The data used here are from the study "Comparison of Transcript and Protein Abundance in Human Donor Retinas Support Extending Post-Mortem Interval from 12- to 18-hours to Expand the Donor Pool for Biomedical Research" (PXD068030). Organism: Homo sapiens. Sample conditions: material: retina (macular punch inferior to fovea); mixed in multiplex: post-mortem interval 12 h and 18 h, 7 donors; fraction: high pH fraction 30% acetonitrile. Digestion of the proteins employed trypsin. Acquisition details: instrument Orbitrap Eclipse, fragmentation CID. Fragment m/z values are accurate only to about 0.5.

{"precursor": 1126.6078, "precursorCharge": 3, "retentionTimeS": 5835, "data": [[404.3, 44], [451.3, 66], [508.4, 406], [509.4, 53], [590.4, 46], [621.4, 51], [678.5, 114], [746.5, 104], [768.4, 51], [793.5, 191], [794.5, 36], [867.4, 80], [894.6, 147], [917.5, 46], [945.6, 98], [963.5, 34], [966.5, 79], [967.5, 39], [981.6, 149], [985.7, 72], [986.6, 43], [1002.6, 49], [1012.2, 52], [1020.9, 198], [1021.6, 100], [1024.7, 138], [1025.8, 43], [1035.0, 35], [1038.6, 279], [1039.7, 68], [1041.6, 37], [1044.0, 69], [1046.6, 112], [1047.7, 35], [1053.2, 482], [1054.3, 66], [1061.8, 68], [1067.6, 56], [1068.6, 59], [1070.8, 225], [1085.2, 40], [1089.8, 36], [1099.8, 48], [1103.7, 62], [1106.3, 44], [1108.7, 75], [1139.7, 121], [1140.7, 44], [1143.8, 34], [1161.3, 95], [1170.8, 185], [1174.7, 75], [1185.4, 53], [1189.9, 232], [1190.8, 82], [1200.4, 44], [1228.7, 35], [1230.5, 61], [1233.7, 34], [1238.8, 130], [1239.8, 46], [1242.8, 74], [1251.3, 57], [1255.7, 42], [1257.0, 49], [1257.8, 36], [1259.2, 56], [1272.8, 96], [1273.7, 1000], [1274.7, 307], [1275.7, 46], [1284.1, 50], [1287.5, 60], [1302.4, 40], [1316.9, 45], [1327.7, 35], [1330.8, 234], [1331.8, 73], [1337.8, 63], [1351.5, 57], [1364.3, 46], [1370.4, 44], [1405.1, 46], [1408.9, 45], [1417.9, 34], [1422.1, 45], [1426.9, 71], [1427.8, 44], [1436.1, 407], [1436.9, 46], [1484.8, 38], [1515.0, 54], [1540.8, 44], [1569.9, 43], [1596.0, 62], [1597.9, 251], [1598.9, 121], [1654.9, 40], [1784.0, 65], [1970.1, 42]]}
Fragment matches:
404.3 b1
451.3 y1
508.4 y2
509.4 y2 13C
590.4 b2
621.4 y3
678.5 y4
746.5 b4
793.5 y5
794.5 y5 13C
894.6 y6
917.5 b6
981.6 y7
985.7 b17++
1020.9 b18++
1024.7 y18++
1038.6 y8
1039.7 y8 13C
1046.6 b7
1047.7 b7 13C
1053.2 y19++
1070.8 b19++
1139.7 y9
1140.7 y9 13C
1170.8 b21++
1174.7 b9
1238.8 y10
1239.8 y10 13C
1242.8 b23++
1255.7 b10-H2O
1273.7 b10
1274.7 b10 13C
1316.9 y25++
1330.8 b11
1331.8 b11 13C
1337.8 y11
1408.9 y12
1436.1 b27++
1484.8 b13
1597.9 b14
1598.9 b14 13C
1654.9 b15
1784.0 b16
1970.1 b17
Putative peptide: [+304.2071]-VWGVGNEAGVGPGLGEWAVVTGSTDGIGK[+304.2071] (secure, 99%)
Mods: a TMTpro tag on the N-terminus and a TMTpro tag on K29; Explained intensity: 67%; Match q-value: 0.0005